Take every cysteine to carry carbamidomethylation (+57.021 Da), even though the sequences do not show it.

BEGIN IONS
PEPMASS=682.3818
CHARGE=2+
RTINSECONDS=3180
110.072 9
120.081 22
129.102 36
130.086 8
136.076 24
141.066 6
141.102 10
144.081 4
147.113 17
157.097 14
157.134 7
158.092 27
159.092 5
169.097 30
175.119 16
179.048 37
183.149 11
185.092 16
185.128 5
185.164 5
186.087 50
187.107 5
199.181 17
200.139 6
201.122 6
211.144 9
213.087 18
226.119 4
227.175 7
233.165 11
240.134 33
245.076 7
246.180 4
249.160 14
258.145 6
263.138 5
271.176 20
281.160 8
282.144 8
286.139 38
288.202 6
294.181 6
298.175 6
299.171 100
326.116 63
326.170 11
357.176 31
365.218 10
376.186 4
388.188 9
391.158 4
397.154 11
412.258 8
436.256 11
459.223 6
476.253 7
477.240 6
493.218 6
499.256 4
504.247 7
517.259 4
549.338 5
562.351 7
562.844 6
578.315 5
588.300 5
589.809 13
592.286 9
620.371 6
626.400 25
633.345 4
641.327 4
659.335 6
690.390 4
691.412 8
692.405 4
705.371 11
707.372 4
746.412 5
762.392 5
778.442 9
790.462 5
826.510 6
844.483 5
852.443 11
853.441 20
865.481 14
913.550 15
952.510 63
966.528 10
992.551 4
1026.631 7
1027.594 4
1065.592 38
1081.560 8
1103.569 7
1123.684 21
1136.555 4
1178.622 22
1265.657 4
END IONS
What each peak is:
- 147.113: y1 +K
- 294.181: y2 +F
- 365.218: y3 +A
- 436.256: y4 +A
- 549.338: y5 +L
- 620.371: y6 +A
- 691.412: y7 +A
- 778.442: y8 +S
- 865.481: y9 +S
- 952.510: y10 +S
- 1065.592: y11 +I
- 186.087: b2 +NA
- 299.171: b3 +L
- 412.258: b4 +I
- 129.102: y1-H2O
- 130.086: y1-NH3
- 281.160: b3-H2O
- 282.144: b3-NH3
- 158.092: a2
- 271.176: a3
- 120.081: immonium F
Putative peptide: NALISSSAALAAFK [99%]
Mods: none; Molecular formula: C61H102N16O19; Bond coverage: 12 of 13; Protein: Indole-3-acetaldehyde oxidase (PSYICH_LOCUS11867, A0A9P0GDF5); Protein positions: 764-777

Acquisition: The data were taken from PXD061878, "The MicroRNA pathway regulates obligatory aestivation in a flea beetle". The sample analysed here came from Psylliodes chrysocephalus. Sample details: material: whole body, adult females (pool of 4). The digesting enzyme was trypsin. The measurements used Q Exactive as the mass spectrometer and HCD for fragmentation.